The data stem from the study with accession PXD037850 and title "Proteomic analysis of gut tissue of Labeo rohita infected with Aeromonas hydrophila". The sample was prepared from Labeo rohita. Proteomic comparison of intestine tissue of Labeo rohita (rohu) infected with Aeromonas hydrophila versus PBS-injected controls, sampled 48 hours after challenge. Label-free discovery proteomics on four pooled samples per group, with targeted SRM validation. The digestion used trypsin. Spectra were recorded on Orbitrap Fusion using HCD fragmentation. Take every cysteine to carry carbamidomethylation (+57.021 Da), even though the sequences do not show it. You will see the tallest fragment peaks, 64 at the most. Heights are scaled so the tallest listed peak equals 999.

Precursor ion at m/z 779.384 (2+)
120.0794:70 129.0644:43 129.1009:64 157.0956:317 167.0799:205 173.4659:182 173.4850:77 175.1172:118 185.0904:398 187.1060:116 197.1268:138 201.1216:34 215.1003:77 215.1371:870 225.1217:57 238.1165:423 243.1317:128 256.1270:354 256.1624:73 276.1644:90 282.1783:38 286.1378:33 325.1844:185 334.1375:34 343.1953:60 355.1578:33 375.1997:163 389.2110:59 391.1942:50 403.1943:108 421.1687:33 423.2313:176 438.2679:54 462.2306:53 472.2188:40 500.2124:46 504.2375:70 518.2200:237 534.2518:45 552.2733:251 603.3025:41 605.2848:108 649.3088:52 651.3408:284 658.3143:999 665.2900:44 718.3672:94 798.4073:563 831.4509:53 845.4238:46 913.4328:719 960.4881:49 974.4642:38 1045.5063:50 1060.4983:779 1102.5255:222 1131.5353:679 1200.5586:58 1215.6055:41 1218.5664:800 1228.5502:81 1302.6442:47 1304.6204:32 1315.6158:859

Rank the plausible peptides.
* EIPSAFDFVEFTR, probability 99%

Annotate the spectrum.
F immonium	120.08
internal PS-CO	157.10
internal PS-H2O	167.08
y1+	175.12
internal PS	185.09
a2+	215.14
b2-H2O+	225.12
internal PSA-H2O	238.12
b2+	243.13
internal PSA	256.13
y2+	276.16
internal AFD	334.14
y6-NH3++	391.19
internal PSAF	403.19
internal SAFD	421.17
y3+	423.23
internal PSAFD	518.22
y4+	552.27
y11-H2O++	649.31
y5+	651.34
y11++	658.31
internal PSAFDF	665.29
y6+	798.41
y7+	913.43
y8+	1060.50
y9+	1131.54
y10-H2O+	1200.56
y10+	1218.57
y11+	1315.62
Looks chimeric with: DVASLSSQLQDTQELLAEETR/3 at m/z 778.39, with b2+ 215.10, b3+ 286.14, y5+ 605.28, y6+ 718.37, y7+ 831.45, y8+ 960.49, y11+ 1304.62